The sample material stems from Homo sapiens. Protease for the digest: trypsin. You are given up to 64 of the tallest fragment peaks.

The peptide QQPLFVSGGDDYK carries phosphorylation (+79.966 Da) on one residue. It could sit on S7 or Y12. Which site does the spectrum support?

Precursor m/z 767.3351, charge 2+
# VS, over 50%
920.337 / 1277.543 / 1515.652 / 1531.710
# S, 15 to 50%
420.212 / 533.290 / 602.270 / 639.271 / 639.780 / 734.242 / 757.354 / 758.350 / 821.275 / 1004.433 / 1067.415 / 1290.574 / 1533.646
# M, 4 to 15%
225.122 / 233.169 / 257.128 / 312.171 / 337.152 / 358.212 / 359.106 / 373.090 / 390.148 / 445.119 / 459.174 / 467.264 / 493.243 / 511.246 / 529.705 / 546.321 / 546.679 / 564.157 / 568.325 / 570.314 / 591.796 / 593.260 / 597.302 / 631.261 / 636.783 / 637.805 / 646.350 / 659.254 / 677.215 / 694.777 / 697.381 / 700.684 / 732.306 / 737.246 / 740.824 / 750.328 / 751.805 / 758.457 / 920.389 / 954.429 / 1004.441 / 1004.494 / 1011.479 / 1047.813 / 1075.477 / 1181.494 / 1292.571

Y12 is the site: QQPLFVSGGDDY[Phospho]K. It is Y12, and not S7, that fits y2+ at 390.148, y5+ at 677.215 and y6+ at 734.242.

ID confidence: very high, 99%
Ions assigned: b2+ (257.128), b3-NH3+ (337.152), internal PLF (358.212), y6-NH3++ (359.106), y2+ (390.148), b4+ (467.264), b5-NH3+ (597.302), y11++ (639.271), y5+ (677.215), y6+ (734.242), y7+ (821.275), y8+ (920.337), b10-H2O+ (1011.479), y9+ (1067.415), y11+ (1277.543)